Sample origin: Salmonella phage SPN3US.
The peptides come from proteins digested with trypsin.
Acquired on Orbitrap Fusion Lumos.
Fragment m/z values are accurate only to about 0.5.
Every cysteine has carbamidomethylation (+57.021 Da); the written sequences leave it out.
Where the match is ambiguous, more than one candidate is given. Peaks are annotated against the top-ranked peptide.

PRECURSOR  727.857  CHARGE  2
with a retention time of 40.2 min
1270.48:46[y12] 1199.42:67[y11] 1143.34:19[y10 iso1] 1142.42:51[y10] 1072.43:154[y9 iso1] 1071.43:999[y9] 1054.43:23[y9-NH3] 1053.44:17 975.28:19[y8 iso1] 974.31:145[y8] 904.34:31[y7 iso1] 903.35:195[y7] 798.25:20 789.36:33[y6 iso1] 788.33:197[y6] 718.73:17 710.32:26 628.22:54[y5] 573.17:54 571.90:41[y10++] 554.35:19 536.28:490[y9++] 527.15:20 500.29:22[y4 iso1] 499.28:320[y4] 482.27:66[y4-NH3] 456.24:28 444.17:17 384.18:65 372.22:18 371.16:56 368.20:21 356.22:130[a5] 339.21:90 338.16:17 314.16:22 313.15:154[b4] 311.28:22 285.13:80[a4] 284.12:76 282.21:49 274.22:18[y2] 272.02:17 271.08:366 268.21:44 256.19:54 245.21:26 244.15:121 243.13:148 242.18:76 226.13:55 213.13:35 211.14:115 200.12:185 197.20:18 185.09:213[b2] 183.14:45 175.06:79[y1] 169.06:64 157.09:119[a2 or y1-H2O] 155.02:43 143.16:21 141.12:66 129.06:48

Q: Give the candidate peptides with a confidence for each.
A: IAAGAPADCEPQVR
Assignment confidence: high, 99%